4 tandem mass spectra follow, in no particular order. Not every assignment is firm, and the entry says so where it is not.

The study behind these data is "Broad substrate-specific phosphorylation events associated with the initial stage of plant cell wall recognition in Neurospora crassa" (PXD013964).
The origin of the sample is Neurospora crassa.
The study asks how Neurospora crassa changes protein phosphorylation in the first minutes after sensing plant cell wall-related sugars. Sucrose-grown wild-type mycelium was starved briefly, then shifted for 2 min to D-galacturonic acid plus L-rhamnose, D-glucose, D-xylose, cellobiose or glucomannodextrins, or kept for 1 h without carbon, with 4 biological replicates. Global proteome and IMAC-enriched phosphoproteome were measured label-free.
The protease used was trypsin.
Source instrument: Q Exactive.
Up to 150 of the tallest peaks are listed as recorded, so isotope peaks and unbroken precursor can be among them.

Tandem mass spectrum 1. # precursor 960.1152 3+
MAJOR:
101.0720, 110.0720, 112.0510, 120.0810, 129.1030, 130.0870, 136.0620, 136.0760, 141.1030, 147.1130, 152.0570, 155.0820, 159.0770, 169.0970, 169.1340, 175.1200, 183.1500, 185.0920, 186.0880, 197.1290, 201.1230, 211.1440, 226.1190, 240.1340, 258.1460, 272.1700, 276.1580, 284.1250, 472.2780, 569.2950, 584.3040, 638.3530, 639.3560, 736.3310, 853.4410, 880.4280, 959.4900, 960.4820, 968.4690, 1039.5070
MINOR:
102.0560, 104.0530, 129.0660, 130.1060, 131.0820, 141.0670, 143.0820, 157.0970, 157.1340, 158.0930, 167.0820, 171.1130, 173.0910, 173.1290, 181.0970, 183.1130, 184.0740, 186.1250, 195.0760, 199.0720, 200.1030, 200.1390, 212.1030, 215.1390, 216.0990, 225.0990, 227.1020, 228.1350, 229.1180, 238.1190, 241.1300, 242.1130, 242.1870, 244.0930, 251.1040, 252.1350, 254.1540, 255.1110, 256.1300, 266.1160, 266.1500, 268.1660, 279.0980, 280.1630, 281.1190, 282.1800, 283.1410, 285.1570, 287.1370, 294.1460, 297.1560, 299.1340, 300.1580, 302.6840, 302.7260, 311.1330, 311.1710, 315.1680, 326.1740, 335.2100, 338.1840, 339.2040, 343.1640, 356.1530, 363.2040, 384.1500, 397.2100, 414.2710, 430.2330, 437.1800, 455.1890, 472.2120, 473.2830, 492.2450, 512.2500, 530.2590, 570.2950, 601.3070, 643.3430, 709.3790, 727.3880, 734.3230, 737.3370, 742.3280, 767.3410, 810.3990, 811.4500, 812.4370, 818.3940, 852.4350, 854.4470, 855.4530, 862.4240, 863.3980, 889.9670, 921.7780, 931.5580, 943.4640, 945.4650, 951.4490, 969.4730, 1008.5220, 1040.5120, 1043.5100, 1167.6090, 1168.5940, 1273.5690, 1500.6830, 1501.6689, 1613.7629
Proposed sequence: GAGTNAASHLYDDNLLKADGSAPS[Phospho]PVEK (confidence 99%)
Matched intensity: 44% | Bonds covered: 14 of 27 | Protein's organism: Neurospora crassa
Identified fragments: a2 = 101.0720; Imm-E = 102.0560; Imm-H = 110.0720; b2 = 129.0660; y1-H2O = 129.1030; y1-NH3 = 130.0870; y1-H2O iso1 = 130.1060; Imm-Y = 136.0760; y1 = 147.1130; a3 = 158.0930; b3 = 186.0880; internal GSA = 216.0990; internal SAP-H2O = 238.1190; internal ADG = 244.0930; internal SAP = 256.1300; y2-H2O = 258.1460; y2 = 276.1580; b4 = 287.1370; y5-H2O++ = 311.1330; internal KAD = 315.1680; internal PVE = 326.1740; internal SHL = 338.1840; internal DNL = 343.1640; b5-NH3 = 384.1500; b6-NH3 = 455.1890; b6 = 472.2120; y4 = 472.2780; y4 iso1 = 473.2830; y12-H3PO4++ = 584.3040; y6-H3PO4 = 638.3530; y6-H3PO4 iso1 = 639.3560; y7-H3PO4 = 709.3790; y6 = 736.3310; y6 iso1 = 737.3370; b15-NH3++ = 742.3280; b9 = 767.3410; a10 = 852.4350; y9-H3PO4 = 853.4410; y9-H3PO4 iso1 = 854.4470; y9-H3PO4 iso2 = 855.4530; b10-H2O = 862.4240; b10-NH3 = 863.3980; b10 = 880.4280; y10-H3PO4 = 968.4690; y10-H3PO4 iso1 = 969.4730; y11-H3PO4 = 1039.5070; y11-H3PO4 iso1 = 1040.5120; b11 = 1043.5100; y12-H3PO4 = 1167.6090; b13 = 1273.5690; b15 = 1500.6830; b16 = 1613.7629

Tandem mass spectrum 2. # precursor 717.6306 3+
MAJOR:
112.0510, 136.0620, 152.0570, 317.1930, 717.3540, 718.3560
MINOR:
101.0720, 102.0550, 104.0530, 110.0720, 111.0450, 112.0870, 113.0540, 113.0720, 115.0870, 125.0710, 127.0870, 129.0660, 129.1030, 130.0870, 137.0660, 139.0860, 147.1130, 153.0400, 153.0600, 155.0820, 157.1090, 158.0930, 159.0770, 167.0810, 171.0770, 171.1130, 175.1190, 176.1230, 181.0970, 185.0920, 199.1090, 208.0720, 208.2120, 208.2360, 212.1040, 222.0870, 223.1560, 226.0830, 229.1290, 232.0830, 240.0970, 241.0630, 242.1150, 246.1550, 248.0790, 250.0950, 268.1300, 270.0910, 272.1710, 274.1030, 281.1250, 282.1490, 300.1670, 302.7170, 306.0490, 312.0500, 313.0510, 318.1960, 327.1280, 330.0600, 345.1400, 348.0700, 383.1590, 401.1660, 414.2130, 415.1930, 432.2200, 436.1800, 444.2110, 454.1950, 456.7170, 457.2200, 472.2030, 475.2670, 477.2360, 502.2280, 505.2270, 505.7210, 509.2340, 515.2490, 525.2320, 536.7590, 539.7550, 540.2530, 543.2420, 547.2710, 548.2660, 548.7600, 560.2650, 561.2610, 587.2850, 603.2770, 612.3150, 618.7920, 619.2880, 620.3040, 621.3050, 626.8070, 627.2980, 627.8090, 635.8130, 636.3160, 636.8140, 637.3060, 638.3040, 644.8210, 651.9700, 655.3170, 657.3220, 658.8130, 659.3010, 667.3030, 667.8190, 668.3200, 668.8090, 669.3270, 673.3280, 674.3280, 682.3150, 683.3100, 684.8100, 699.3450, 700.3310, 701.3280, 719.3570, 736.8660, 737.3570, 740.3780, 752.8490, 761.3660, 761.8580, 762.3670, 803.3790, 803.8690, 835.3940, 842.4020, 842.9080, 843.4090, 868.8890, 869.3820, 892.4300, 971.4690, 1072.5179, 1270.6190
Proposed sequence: ASTS[Phospho]SSS[Phospho]IPTTGSSQHSNVR (confidence 15%); AST[Phospho]SSSS[Phospho]IPTTGSSQHSNVR (confidence 10%); ASTSS[Phospho]SS[Phospho]IPTTGSSQHSNVR (confidence 10%); ASTS[Phospho]S[Phospho]SSIPTTGSSQHSNVR (confidence 10%)
Identified fragments for the first candidate: Imm-Q = 101.0720; Imm-H = 110.0720; Imm-R-NH3 = 112.0870; y1-H2O = 157.1090; y1-NH3 = 158.0930; b2 = 159.0770; y1 = 175.1190; y1 iso1 = 176.1230; y4-H2O++ = 229.1290; b3-H2O = 242.1150; y7++ = 414.2130; y4 = 475.2670; y9-H2O++ = 477.2360; y10++ = 536.7590; y11++ = 587.2850; y5 = 612.3150; y12-H2O++ = 626.8070; y12-NH3++ = 627.2980; y12++ = 635.8130; y12++ iso1 = 636.3160; y12++ iso2 = 636.8140; y6 = 740.3780; y9 = 971.4690; y10 = 1072.5179; y12 = 1270.6190

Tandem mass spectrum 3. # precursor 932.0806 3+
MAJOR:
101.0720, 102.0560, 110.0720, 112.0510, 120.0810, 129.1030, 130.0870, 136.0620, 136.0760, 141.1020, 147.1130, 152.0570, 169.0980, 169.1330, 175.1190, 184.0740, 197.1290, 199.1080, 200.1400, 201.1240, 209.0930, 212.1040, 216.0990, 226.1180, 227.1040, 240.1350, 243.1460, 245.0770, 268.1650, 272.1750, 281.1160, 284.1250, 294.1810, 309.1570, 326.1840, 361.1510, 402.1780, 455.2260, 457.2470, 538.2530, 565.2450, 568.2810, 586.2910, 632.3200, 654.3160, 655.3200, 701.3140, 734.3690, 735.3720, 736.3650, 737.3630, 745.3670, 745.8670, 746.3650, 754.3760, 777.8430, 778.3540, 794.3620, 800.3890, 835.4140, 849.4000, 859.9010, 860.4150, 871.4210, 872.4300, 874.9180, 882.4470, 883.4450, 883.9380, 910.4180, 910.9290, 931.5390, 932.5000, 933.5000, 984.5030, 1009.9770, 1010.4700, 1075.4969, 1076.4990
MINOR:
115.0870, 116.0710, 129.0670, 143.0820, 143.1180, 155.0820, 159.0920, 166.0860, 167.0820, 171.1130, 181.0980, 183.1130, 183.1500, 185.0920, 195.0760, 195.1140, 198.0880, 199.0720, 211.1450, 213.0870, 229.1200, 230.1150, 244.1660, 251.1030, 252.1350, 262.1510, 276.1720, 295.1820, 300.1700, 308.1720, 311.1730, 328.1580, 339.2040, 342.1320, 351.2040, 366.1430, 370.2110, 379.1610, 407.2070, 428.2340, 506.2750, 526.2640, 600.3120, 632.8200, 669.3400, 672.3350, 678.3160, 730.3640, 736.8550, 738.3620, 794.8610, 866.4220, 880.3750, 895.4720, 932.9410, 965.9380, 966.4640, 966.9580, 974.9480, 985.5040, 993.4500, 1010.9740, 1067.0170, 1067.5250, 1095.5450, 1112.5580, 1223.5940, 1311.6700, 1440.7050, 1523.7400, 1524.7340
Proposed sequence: YSQWLAQTGGDPESQGRPS[Phospho]YVTMR (confidence 85%); YSQWLAQTGGDPES[Phospho]QGRPSYVTMR (confidence 15%)
Matched intensity: 25% | Bonds covered: 8 of 23 | Protein's organism: Neurospora crassa
Identified fragments for the first candidate: Imm-Q = 101.0720; Imm-E = 102.0560; Imm-Y = 136.0760; Imm-W = 159.0920; y1 = 175.1190; internal TGG-H2O = 198.0880; internal TGG = 216.0990; b2 = 251.1030; internal DPE = 342.1320; b3-H2O = 361.1510; b3 = 379.1610; internal SQW = 402.1780; y3 = 407.2070; y4 = 506.2750; b4 = 565.2450; y11-H3PO4++ = 632.3200; y11-H3PO4++ iso1 = 632.8200; internal PESQGR = 655.3200; y5 = 669.3400; y13-H3PO4++ = 745.3670; y13-H3PO4++ iso1 = 745.8670; y13-H3PO4++ iso2 = 746.3650; y7-H3PO4 = 835.4140; y16-H3PO4++ = 859.9010; y15++ = 880.3750; y17-H3PO4++ = 910.4180; y19-H3PO4++ = 1009.9770; y19-H3PO4++ iso1 = 1010.4700; y19-H3PO4++ iso2 = 1010.9740

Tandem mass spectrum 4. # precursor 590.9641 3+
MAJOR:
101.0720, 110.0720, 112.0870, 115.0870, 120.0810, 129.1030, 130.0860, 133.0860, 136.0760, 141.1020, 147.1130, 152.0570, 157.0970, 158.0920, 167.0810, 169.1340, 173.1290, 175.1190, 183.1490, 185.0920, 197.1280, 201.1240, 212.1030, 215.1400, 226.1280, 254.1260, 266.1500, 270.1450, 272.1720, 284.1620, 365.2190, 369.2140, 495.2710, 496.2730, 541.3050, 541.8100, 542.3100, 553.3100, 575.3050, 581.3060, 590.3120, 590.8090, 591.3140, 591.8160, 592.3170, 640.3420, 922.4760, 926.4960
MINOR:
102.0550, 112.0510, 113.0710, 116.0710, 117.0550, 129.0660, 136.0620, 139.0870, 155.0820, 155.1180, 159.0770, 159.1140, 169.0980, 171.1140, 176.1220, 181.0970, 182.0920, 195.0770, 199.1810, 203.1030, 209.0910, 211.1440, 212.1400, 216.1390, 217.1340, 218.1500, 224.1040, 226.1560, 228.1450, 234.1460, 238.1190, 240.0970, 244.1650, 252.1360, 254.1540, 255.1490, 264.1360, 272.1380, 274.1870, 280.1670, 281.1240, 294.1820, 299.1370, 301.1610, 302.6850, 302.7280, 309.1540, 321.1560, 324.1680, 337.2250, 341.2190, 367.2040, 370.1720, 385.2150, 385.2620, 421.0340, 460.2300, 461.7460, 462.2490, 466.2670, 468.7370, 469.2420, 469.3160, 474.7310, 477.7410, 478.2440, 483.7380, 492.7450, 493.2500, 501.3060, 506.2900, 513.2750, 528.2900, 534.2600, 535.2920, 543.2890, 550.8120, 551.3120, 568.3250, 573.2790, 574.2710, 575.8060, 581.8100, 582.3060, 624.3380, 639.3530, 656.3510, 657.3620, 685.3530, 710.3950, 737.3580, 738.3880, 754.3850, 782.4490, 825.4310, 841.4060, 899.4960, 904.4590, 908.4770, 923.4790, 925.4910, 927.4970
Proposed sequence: TVS[Phospho]VPVSVPSNAPAHTK (confidence 85%); TVSVPVS[Phospho]VPSNAPAHTK (confidence 10%)
Matched intensity: 16% | Bonds covered: 6 of 16 | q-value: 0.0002 | Protein's organism: Neurospora crassa
Identified fragments for the first candidate: Imm-H = 110.0720; y2-NH3++ = 116.0710; y1-H2O = 129.1030; y1-NH3 = 130.0860; y1 = 147.1130; a2 = 173.1290; b2 = 201.1240; b3-H3PO4 = 270.1450; b4-H3PO4 = 369.2140; y9++ = 461.7460; y9++ iso1 = 462.2490; b5-H3PO4 = 466.2670; y5 = 553.3100; y7 = 738.3880; y8 = 825.4310; y9-H2O = 904.4590; y9 = 922.4760; y9 iso1 = 923.4790